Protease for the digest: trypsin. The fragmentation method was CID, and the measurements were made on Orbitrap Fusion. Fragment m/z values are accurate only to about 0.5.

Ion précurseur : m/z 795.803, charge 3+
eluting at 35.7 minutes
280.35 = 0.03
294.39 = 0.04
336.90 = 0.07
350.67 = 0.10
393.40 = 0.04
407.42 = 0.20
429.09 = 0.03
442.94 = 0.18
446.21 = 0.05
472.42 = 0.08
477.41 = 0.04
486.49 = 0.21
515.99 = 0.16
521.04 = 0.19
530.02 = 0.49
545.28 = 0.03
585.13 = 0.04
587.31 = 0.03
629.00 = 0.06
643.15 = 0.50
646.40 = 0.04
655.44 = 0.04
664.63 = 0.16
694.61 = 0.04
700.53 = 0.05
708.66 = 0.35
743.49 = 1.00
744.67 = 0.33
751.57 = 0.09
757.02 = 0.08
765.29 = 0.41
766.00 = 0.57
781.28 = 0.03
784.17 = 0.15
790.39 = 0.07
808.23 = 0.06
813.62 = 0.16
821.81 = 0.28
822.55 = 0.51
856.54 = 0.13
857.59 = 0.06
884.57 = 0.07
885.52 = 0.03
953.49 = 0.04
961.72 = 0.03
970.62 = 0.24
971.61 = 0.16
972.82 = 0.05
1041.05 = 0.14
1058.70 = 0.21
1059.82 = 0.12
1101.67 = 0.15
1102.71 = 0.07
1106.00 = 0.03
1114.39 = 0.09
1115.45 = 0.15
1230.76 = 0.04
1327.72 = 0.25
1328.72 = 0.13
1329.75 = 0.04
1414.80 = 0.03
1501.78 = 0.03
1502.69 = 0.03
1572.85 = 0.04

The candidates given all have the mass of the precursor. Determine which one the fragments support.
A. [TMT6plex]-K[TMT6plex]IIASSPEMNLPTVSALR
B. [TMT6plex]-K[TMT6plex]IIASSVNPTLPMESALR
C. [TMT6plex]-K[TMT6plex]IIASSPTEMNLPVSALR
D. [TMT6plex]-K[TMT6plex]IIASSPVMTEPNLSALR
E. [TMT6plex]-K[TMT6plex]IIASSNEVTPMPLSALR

A: [TMT6plex]-K[TMT6plex]IIASSPEMNLPTVSALR.

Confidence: confident, 99%
Annotation:
  743.49 y7
  643.15 b8 2+
  530.02 b6 2+
  765.29 b10 2+
  708.66 b9 2+
  744.67 y7 isotope
  821.81 b11 2+
  1327.72 y12
  970.62 y9
  486.49 b5 2+
  1058.70 b6
  407.42 b3 2+
  521.04 b6-H2O 2+
  442.94 b4 2+
  664.63 y12 2+
  813.62 b3
  1101.67 y10
  1041.05 b16-H2O 2+ or b16-NH3 2+
  1328.72 y12 isotope
  856.54 y8
  1059.82 b6 isotope
  350.67 b2 2+
  751.57 y14 2+
  884.57 b4
  1102.71 y10 isotope
  857.59 y8 isotope
  446.21 y4
  700.53 b2
  294.39 b1 2+
  1230.76 y11
  1572.85 y15
  655.44 y12-H2O 2+
  646.40 y6
  1502.69 y14 isotope
  961.72 b14-H2O 2+
  885.52 b4 isotope
  1501.78 y14
  587.31 b1
  545.28 y5
  1414.80 y13